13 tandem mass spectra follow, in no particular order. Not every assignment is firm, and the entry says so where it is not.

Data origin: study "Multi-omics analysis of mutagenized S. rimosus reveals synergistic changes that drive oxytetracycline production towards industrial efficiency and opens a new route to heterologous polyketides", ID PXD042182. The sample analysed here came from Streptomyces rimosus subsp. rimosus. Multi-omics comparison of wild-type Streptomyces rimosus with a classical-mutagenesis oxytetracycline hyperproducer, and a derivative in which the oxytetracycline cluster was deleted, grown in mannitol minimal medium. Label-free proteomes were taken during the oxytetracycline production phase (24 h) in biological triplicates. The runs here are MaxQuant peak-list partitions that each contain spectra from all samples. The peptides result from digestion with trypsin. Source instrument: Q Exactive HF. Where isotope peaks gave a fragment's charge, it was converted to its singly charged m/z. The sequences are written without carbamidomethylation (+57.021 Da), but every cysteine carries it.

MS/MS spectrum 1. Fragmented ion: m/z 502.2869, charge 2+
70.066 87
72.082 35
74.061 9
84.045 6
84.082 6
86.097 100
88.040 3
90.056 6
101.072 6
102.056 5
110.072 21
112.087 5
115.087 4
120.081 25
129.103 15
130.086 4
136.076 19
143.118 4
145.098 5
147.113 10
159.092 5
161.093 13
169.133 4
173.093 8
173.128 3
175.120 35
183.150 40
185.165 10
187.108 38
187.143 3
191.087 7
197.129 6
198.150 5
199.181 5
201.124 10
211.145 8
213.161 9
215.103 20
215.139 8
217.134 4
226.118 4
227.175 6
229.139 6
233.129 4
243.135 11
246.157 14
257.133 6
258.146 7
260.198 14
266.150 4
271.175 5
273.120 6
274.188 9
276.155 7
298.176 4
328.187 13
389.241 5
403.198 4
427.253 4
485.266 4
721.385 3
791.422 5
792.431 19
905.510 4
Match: unassigned

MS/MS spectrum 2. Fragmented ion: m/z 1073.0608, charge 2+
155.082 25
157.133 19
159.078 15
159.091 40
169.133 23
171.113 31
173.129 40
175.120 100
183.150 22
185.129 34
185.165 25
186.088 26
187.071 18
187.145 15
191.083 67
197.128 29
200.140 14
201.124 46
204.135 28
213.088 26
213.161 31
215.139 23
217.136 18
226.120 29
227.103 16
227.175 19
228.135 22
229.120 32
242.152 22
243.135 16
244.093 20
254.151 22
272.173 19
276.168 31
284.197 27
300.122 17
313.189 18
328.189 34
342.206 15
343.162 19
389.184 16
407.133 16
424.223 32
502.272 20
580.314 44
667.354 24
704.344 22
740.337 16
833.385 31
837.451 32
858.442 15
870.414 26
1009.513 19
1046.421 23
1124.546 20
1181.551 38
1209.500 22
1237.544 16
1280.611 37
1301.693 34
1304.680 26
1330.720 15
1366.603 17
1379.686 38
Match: ALTDAGLEVHSWVVLAHNGR (0.15); alternatively PPREQQLPRQEEGTRPAR (0.10); alternatively anything else (0.75)
The fragments do not clearly separate these candidates.
What each peak is (first sequence):
157.133 → a2
159.091 → immonium W
175.120 → y1
185.129 → b2
667.354 → y6
837.451 → y15(2+)
1280.611 → b12
1379.686 → b13

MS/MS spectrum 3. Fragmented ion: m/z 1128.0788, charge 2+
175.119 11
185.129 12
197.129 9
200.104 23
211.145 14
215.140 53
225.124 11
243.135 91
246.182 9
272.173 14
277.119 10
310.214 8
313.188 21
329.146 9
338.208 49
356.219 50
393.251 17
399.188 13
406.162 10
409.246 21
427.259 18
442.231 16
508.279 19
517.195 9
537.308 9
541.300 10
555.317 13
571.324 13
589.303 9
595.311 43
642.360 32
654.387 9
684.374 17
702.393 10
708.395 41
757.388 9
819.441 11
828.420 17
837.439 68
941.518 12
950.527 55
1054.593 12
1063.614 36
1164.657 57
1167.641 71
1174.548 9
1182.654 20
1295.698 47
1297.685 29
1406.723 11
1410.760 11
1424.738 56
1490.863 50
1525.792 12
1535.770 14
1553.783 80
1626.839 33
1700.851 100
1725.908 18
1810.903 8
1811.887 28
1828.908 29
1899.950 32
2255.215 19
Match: LTIEALRERQEHEM(ox)VNNR selected as M+1 (0.25); alternatively EVLAELDADLARQEEEIRR (0.25); alternatively anything else (0.50)
The fragments do not clearly separate these candidates.
What each peak is (first sequence):
175.119 → y1
197.129 → b2-18
215.140 → b2
310.214 → b3-18

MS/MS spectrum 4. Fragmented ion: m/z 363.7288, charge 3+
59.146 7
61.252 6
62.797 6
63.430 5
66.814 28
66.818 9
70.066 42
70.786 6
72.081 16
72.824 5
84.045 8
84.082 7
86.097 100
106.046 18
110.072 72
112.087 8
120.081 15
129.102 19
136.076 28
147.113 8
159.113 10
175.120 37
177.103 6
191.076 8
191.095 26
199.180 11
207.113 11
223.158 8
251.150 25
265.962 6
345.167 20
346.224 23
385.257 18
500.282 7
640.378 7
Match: unidentified

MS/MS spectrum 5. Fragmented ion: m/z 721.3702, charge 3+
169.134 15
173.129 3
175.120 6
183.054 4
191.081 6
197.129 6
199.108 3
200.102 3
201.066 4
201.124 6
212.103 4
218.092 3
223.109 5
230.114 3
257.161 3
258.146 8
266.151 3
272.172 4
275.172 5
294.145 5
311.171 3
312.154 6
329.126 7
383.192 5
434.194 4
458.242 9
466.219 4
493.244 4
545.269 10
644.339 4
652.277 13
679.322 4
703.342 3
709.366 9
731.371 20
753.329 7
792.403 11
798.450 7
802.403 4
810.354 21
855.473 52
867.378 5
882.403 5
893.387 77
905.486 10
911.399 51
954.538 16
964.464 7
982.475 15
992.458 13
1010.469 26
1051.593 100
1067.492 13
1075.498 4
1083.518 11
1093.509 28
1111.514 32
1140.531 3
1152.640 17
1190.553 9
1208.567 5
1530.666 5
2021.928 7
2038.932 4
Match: no reliable match

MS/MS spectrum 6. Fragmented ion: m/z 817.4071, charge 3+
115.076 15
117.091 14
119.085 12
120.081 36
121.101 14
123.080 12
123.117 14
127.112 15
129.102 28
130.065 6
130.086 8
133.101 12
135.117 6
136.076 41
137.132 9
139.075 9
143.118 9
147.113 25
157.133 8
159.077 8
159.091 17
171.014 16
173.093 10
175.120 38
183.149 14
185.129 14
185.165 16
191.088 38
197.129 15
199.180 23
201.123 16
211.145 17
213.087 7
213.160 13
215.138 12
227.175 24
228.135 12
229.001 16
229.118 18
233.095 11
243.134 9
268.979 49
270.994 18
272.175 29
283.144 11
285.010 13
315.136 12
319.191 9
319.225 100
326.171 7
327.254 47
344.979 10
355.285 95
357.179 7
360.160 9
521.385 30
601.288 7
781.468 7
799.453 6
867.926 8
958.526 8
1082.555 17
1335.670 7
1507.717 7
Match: unassigned

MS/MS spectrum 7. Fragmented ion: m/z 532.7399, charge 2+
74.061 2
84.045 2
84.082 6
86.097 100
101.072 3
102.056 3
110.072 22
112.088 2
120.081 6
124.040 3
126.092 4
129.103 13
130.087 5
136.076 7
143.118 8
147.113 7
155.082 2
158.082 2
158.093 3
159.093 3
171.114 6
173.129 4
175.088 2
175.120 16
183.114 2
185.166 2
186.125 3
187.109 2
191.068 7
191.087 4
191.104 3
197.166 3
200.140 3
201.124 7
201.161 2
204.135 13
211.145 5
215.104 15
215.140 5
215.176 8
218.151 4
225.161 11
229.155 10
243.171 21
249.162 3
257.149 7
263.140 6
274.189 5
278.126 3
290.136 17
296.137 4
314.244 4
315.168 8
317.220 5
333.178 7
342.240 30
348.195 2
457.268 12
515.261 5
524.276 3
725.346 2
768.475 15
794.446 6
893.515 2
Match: not identified

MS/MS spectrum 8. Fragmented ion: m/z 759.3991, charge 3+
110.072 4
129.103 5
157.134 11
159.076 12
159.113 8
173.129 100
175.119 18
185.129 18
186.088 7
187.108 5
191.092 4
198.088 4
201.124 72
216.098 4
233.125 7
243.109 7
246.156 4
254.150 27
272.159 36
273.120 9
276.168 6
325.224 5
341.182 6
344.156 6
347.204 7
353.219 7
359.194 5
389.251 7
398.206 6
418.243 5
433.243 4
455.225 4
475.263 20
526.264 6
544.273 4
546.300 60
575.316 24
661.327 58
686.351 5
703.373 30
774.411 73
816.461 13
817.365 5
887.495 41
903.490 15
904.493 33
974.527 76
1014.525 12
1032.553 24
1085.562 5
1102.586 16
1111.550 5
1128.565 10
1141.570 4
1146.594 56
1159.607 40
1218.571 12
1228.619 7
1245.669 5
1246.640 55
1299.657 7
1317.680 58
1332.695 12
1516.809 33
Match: not identified

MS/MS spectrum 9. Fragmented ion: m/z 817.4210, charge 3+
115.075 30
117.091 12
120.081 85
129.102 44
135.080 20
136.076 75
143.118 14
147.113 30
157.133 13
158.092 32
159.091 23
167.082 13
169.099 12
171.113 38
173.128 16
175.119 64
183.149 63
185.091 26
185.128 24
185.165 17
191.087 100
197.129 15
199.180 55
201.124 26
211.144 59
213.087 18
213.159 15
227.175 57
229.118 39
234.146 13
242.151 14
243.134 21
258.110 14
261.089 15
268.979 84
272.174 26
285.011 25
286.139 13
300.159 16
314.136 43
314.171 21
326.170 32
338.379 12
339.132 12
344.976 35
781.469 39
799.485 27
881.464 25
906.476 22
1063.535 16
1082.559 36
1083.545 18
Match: unassigned

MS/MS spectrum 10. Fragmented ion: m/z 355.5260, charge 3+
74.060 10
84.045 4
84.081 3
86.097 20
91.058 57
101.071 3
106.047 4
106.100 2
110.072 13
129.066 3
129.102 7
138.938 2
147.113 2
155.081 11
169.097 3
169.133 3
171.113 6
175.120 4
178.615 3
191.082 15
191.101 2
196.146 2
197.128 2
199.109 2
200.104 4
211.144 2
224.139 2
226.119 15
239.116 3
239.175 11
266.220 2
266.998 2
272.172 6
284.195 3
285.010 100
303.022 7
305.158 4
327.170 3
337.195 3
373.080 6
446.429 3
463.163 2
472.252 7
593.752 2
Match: no reliable match

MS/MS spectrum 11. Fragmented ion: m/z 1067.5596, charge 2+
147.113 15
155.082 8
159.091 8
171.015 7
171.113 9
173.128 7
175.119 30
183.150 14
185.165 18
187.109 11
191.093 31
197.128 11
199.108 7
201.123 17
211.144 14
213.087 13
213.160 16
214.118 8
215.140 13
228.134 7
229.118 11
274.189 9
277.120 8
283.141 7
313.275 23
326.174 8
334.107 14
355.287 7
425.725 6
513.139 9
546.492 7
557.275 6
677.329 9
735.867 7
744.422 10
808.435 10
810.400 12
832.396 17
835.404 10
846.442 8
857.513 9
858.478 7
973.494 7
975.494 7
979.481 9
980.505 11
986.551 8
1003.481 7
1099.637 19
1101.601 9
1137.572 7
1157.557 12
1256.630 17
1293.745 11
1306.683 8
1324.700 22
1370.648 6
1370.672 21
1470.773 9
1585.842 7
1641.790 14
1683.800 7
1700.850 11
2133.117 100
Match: unassigned

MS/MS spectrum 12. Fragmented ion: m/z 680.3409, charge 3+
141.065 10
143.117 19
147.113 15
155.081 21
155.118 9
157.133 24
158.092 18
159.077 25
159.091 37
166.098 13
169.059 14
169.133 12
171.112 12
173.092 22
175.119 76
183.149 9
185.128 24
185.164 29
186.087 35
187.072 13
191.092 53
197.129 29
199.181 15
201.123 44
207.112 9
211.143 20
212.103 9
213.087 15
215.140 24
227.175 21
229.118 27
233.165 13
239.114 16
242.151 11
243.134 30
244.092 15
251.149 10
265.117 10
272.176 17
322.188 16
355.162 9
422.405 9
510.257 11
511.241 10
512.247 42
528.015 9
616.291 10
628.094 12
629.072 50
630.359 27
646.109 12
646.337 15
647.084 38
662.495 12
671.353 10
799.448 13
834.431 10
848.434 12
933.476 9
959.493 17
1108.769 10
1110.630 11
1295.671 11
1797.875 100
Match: no peptide assigned

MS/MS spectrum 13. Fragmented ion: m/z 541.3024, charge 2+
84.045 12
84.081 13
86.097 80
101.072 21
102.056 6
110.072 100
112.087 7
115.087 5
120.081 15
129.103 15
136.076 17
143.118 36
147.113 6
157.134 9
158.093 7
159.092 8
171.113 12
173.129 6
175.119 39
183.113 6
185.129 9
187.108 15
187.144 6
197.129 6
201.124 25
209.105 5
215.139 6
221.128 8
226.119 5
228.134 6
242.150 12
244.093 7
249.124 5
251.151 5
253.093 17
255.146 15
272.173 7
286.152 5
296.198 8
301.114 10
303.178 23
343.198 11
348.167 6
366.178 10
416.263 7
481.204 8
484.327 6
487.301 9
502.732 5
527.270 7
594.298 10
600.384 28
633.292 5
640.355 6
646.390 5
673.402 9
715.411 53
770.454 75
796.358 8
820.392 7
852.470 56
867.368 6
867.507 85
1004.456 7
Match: DVPPGSLAVAR (0.80); alternatively anything else (0.20)
What each peak is:
86.097 → immonium L/I
112.087 → immonium R-17
158.093 → y1-17
175.119 → y1
187.108 → a2
242.150 → int AVA
416.263 → y4
673.402 → y7
770.454 → y8
867.507 → y9